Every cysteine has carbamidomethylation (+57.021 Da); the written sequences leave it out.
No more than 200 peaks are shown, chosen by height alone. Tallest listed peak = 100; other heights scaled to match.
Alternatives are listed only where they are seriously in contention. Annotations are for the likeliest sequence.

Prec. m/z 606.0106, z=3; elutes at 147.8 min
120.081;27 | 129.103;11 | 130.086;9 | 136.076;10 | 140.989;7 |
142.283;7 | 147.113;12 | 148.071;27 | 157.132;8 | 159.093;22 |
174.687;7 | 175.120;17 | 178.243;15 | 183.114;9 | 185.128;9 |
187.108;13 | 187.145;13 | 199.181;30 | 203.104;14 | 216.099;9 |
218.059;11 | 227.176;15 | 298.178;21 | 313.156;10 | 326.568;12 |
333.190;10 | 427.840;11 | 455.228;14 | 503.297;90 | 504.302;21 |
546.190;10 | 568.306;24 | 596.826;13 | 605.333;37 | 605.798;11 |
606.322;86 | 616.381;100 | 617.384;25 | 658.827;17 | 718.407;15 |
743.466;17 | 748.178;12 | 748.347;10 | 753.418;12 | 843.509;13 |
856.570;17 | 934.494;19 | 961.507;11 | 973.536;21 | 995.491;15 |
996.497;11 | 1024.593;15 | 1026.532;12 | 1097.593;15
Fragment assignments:
175.120 y1
203.104 b2
298.178 b3-H2O
333.190 y3
503.297 y5
504.302 y5 isotope
616.381 y6
617.384 y6 isotope
843.509 y8
Best hit: TTLISTLNENILGLSAR
Reliability: 0.90
Alternatives: none in contention
PTMs: none | Error: -0.1 ppm | Share of listed intensity explained: 30% | Bonds covered: 6 of 16 | From protein: Vacuolar H ATPase (vha-20, Q9XTY9) | Position in protein: 39-55 | Neutral mass: 1815.010 Da

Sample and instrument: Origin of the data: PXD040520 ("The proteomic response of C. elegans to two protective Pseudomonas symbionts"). The sample was taken from Caenorhabditis elegans. Sample details: material: whole body; genotype: wild type; treatment: Pseudomonas lurida MYb11; time: 12 h post L4 (young adult); medium: peptone-free medium plates. Digestion was done with trypsin. Instrument: Orbitrap Fusion Lumos; fragmentation: HCD.